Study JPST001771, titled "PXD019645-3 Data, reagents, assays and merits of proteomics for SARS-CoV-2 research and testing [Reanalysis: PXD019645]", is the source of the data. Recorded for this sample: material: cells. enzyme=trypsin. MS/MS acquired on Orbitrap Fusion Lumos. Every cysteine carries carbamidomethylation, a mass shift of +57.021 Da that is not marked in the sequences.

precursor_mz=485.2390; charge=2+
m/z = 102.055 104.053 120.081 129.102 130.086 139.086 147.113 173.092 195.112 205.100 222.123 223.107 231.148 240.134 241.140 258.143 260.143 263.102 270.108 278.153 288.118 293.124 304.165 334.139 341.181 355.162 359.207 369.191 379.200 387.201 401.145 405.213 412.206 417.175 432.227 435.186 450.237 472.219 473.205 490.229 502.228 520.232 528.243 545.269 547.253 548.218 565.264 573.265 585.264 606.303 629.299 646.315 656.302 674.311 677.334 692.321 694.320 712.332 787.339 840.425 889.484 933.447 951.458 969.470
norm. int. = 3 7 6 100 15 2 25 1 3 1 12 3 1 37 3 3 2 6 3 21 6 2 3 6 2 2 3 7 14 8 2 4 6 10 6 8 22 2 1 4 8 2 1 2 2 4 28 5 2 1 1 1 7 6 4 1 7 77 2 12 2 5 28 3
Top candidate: EKFDATMK
Probability: 99%
Error: -0.3 ppm | Share of listed intensity explained: 79% | Order taken from the database: none
Peak identities:
ion	m/z
a1	102.06
M immonium	104.05
F immonium	120.08
y1-H2O	129.10
y1-NH3	130.09
y1	147.11
AT internal	173.09
b2-H2O	240.13
b2	258.14
y2-H2O	260.14
FD internal	263.10
DAT-H2O internal	270.11
y2	278.15
DAT internal	288.12
FDA internal	334.14
y3	379.20
b3-H2O	387.20
b3	405.21
y7-NH3²⁺	412.21
y4-H2O	432.23
FDAT internal	435.19
y4	450.24
b4-H2O	502.23
y5-H2O	547.25
y5	565.26
b5-H2O	573.27
b6-H2O	674.31
b6	692.32
y6-H2O	694.32
y6	712.33
y7	840.43
parent	969.47